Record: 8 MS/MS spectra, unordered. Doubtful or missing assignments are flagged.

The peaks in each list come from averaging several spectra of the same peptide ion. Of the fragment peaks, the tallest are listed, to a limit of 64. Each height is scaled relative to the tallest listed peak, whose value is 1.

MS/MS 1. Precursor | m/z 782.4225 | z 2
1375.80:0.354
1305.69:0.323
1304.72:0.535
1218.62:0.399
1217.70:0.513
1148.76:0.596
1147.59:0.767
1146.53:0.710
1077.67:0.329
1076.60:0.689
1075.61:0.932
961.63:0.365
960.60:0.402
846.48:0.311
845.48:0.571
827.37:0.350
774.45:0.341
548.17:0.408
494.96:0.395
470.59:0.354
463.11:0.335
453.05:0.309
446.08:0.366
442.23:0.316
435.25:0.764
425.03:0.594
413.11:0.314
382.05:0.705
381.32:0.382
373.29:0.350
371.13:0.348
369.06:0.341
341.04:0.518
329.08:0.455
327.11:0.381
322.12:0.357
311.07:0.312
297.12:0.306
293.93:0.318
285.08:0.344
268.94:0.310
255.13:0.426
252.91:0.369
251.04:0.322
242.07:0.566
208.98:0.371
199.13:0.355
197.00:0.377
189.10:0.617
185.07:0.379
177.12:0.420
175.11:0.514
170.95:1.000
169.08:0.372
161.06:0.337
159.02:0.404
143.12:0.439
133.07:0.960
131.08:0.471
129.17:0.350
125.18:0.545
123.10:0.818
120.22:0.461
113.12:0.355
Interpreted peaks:
m/z 175.11: y1
m/z 322.12: y2
m/z 435.25: y3
m/z 774.45: y6
m/z 845.48: y7
m/z 960.60: y8
m/z 1075.61: y9
m/z 1146.53: y10
m/z 1217.70: y11
m/z 1304.72: y12
m/z 1375.80: y13
m/z 189.10: b2
m/z 242.07: b3-H2O
m/z 161.06: a2
m/z 120.22: F immonium
m/z 846.48: y7 13C
m/z 1076.60: y9 13C
m/z 1218.62: y11 13C
m/z 1305.69: y12 13C
Best match: STASAADDALLLLFR
Confidence: very strong

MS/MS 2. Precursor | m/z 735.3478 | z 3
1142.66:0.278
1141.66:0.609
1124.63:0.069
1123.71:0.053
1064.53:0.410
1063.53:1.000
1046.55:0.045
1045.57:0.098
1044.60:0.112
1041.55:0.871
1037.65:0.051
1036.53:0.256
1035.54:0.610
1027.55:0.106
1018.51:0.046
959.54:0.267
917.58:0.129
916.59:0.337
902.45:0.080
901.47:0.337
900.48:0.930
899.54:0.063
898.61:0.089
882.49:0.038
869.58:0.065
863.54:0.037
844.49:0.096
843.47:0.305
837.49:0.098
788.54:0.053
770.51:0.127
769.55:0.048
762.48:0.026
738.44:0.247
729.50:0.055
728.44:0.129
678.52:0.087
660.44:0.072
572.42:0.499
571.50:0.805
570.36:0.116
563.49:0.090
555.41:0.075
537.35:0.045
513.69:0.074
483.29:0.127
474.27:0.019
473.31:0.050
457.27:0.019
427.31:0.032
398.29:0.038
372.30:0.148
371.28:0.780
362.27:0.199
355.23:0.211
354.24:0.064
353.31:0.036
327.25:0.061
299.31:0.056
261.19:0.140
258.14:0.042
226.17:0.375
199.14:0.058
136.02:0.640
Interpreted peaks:
m/z 261.19: y2
m/z 362.27: y3
m/z 572.42: y5
m/z 916.59: y8
m/z 1044.60: y9
m/z 1141.66: y10
m/z 571.50: y10++
m/z 371.28: b3
m/z 299.31: b5++
m/z 728.44: b6
m/z 843.47: b7
m/z 900.48: b8
m/z 1063.53: b9
m/z 555.41: y5-NH3
m/z 769.55: y7-H2O
m/z 770.51: y7-NH3
m/z 898.61: y8-H2O
m/z 1027.55: y9-NH3
m/z 1123.71: y10-H2O
m/z 1124.63: y10-NH3
m/z 353.31: b3-H2O
m/z 354.24: b3-NH3
m/z 882.49: b8-H2O
m/z 136.02: Y immonium
m/z 372.30: b3 13C
m/z 729.50: b6 13C
m/z 844.49: b7 13C
m/z 901.47: b8 13C
m/z 1064.53: b9 13C
m/z 1142.66: y10 13C
Best match: RVDPEMDGYPQEQSPLTNK
Confidence: very strong

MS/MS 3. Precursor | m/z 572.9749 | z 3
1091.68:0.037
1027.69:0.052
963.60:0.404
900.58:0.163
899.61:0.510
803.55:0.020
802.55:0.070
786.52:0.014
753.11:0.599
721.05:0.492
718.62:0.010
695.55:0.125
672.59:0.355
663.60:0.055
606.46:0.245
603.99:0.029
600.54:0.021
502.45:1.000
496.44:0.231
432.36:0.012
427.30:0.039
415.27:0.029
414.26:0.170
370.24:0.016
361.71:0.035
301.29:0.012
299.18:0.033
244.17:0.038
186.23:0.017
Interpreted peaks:
m/z 606.46: y5
m/z 963.60: y8
m/z 1091.68: y9
m/z 603.99: y10++
m/z 753.11: y14++
m/z 502.45: y14+++
m/z 695.55: y13-H2O++
m/z 496.44: y14-H2O+++
Best match: VIPGSGDKPM(ox)IGVQFR
Confidence: strong

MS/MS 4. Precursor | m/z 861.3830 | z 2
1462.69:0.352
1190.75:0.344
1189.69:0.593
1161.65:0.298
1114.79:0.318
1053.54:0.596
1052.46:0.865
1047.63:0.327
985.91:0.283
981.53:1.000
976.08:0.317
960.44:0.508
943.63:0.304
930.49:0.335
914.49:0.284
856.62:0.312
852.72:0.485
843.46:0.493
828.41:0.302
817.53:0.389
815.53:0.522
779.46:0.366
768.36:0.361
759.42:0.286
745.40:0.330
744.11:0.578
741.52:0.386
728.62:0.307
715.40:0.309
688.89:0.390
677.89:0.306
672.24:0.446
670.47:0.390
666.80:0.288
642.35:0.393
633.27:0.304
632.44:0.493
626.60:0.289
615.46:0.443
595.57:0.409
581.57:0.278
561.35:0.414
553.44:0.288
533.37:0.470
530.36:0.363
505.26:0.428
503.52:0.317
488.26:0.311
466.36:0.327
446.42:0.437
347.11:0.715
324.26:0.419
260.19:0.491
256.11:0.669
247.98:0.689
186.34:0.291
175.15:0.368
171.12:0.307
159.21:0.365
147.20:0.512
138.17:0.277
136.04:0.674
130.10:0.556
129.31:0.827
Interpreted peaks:
m/z 147.20: y1
m/z 260.19: y2
m/z 446.42: y4
m/z 561.35: y5
m/z 632.44: y6
m/z 779.46: y7
m/z 981.53: y9
m/z 1052.46: y10
m/z 1189.69: y11
m/z 595.57: y11++
m/z 247.98: b2
m/z 347.11: b3
m/z 533.37: b4
m/z 670.47: b5
m/z 741.52: b6
m/z 828.41: b7
m/z 943.63: b8
m/z 1161.65: b10
m/z 581.57: b10++
m/z 1462.69: b13
m/z 852.72: p-H2O++
m/z 159.21: W immonium
m/z 1053.54: y10 13C
m/z 1190.75: y11 13C
Best match: SC(cam)VWHASDFADGELK
Confidence: very strong

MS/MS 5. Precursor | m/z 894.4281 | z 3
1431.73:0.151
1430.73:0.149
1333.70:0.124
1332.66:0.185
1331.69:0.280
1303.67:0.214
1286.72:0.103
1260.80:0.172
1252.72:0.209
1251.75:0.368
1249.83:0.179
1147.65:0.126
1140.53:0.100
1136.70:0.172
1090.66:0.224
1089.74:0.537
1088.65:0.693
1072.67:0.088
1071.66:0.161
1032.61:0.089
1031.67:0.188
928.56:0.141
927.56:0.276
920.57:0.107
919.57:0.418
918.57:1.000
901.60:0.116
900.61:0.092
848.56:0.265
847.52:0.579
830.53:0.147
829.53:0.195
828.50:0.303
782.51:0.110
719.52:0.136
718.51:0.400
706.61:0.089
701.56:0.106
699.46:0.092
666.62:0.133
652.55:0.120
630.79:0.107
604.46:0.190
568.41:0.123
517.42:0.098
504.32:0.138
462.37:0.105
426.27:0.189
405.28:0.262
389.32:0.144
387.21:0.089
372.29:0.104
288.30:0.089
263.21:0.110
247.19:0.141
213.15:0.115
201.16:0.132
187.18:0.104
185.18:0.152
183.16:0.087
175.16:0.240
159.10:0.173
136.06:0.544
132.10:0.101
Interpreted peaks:
m/z 175.16: y1
m/z 288.30: y2
m/z 389.32: y3
m/z 517.42: y4
m/z 604.46: y5
m/z 718.51: y6
m/z 847.52: y7
m/z 918.57: y8
m/z 1031.67: y9
m/z 1088.65: y10
m/z 1251.75: y11
m/z 159.10: b2
m/z 405.28: b4
m/z 504.32: b5
m/z 1331.69: b12
m/z 666.62: b12++
m/z 1430.73: b13
m/z 372.29: y3-NH3
m/z 900.61: y8-H2O
m/z 387.21: b4-H2O
m/z 1071.66: b10 or y10-NH3
m/z 136.06: Y immonium
m/z 719.52: y6 13C
m/z 848.56: y7 13C
m/z 919.57: y8 13C
m/z 1032.61: y9 13C
m/z 1252.72: y11 13C
m/z 1332.66: b12 13C
m/z 1431.73: b13 13C
Best match: SAMDVPVSHFMEVYGIAENSQTIR
Confidence: very strong

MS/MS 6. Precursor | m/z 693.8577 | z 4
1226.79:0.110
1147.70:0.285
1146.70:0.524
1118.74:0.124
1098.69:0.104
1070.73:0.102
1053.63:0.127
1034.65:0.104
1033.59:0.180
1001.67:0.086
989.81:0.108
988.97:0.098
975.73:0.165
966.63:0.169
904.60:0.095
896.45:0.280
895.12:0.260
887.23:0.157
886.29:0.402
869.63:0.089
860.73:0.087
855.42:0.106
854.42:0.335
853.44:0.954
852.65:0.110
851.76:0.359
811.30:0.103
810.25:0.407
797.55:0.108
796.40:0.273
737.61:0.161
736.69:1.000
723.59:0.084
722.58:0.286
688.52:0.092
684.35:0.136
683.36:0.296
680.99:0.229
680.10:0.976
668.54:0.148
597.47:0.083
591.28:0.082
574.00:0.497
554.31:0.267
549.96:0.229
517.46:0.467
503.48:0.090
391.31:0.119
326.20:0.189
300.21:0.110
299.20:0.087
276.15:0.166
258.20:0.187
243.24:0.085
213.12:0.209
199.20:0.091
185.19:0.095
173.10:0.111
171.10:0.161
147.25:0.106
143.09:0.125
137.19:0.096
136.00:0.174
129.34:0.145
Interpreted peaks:
m/z 147.25: y1
m/z 276.15: y2
m/z 391.31: y3
m/z 554.31: y4
m/z 683.36: y5
m/z 796.40: y6
m/z 853.44: y7
m/z 966.63: y8
m/z 1053.63: y9
m/z 213.12: b2
m/z 300.21: b3
m/z 668.54: b6
m/z 896.45: b8
m/z 1033.59: b9
m/z 517.46: b9++
m/z 1146.70: b10
m/z 680.10: b12++
m/z 736.69: b13++
m/z 810.25: b14++
m/z 860.73: b15++
m/z 988.97: b18++
m/z 258.20: y2-H2O
m/z 851.76: b15-H2O++
m/z 895.12: b16-H2O++
m/z 185.19: a2
m/z 574.00: b10++ or b15+++
m/z 136.00: Y immonium
m/z 684.35: y5 13C
m/z 797.55: y6 13C
m/z 854.42: y7 13C
m/z 1034.65: b9 13C
m/z 1147.70: b10 13C
Best match: VLSRPDVEHLPDIFTSLGLEYDEK
Confidence: very strong

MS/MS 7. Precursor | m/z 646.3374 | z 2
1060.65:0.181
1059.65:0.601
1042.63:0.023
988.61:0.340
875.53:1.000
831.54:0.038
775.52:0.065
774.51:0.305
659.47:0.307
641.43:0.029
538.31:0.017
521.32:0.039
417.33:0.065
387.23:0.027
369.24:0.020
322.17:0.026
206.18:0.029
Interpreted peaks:
m/z 659.47: y6
m/z 774.51: y7
m/z 875.53: y8
m/z 988.61: y9
m/z 1059.65: y10
m/z 417.33: b4
m/z 641.43: y6-H2O
m/z 1042.63: y10-NH3
m/z 521.32: y10-H2O++
m/z 775.52: y7 13C
m/z 1060.65: y10 13C
Best match: TMAITDQATALR
Confidence: strong

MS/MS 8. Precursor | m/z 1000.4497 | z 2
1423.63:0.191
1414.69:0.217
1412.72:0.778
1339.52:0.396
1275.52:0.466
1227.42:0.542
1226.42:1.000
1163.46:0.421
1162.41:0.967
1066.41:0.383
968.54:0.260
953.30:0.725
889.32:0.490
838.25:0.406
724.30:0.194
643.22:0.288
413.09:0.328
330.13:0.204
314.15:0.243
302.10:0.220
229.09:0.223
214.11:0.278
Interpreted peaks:
m/z 724.30: y5
m/z 838.25: y6
m/z 953.30: y7
m/z 1066.41: y8
m/z 1226.42: y9
m/z 1339.52: y10
m/z 413.09: b4
m/z 1162.41: b10
m/z 643.22: b6-H2O
m/z 314.15: a3
m/z 1163.46: b10 13C
m/z 1227.42: y9 13C
Best match: VLEATM(ox)IC(cam)IDNSEWM(ox)R
Confidence: moderate
Next best: VLEATM(ox)IC(cam)IDNSEW(ox)MR (very weak)
Too few site-determining ions to place the modification firmly.

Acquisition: In terms of species, the sample is from Zea mays. The fragmentation method was HCD. Fragment masses are of low resolution, good to about 0.5 m/z.